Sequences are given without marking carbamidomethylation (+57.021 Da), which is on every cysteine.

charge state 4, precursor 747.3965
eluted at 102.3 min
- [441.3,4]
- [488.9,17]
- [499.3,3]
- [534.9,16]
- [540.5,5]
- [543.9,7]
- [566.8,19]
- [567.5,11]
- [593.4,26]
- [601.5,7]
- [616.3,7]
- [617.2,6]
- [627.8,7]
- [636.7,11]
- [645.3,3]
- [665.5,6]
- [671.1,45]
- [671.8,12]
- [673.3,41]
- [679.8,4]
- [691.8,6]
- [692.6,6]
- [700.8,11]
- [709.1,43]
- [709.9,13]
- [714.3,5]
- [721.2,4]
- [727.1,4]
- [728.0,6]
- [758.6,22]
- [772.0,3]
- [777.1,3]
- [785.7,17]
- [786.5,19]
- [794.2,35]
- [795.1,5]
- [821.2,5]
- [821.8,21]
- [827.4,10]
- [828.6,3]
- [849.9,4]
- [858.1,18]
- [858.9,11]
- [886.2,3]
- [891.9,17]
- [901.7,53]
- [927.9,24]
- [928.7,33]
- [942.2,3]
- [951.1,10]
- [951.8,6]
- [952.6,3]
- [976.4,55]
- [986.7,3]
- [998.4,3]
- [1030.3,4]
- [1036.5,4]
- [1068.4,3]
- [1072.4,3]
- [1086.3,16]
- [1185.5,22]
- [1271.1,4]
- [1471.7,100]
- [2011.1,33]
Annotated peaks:
| m/z | ion |
|---|---|
| 976.4 | y(10)+ |
| 488.9 | y(10)++ |
| 616.3 | y(12)++ |
| 673.3 | y(13)++ |
| 709.1 | y(14)++ |
| 794.2 | y(16)++ |
| 858.1 | y(17)++ |
| 901.7 | y(18)++ |
| 601.5 | y(18)+++ |
| 951.1 | y(19)++ |
| 986.7 | y(20)++ |
| 1030.3 | y(21)++ |
| 499.3 | b(6)+ |
| 714.3 | b(8)+ |
| 827.4 | b(9)+ |
| 1086.3 | b(12)+ |
| 1185.5 | b(13)+ |
| 593.4 | b(13)++ |
| 700.8 | b(15)++ |
| 1471.7 | b(16)+ |
| 821.8 | b(18)++ |
| 927.9 | b(20)++ |
| 2011.1 | b(21)+ |
| 942.2 | y(19)-H2O++ |
| 998.4 | b(11)-NH3+ |
| 1068.4 | b(12)-H2O+ |
| 691.8 | b(15)-H2O++ |
| 777.1 | b(17)-H2O++ |
| 758.6 | y(15)++ or y(23)+++ |
| 785.7 | b(17)++ or y(16)-NH3++ |
| 828.6 | b(9)+ iso1 |
Assignment: ISGGPSSQITSAVSQAVANVRPGSSPAVYAK
How sure: 0.99
Lower-ranked matches: none close
Molecular formula: C128H212N38O44
Monoisotopic mass: 2985.5520 Da
Error: +1.6 ppm
Matched intensity: 67%
Bond coverage: 15 of 30
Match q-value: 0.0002
Source protein: Aciniform spidroin 1A variant 1 (AcSp1A1, A0A8X6WHC4)
Protein's organism: Trichonephila clavipes

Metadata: This one is from Trichonephila clavipes. Experimental condition: material: dragline silk. The protein sample was treated with trypsin for digestion. Instrument | LTQ Orbitrap. Expect fragment mass errors of up to 0.5 m/z.